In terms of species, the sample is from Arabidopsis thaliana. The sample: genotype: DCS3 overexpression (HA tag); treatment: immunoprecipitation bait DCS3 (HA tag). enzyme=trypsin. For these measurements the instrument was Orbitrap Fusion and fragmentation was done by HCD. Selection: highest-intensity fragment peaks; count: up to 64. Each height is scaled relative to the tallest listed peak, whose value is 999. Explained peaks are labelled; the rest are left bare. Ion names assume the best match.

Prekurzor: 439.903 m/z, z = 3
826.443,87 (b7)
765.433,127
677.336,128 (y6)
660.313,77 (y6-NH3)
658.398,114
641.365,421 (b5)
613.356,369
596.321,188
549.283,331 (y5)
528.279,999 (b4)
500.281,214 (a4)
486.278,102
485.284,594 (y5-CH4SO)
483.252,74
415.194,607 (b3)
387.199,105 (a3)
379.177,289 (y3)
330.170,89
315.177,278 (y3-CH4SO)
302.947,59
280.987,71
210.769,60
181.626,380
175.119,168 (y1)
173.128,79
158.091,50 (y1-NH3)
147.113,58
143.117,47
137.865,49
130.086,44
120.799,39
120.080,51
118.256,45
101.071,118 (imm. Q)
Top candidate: REELLQGLGM[Oxidation]R
Match confidence: near certain
Alternatives: none
Backbone bonds with an ion: 7 of 10 | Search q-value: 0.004 | Observed mass: 1316.687 Da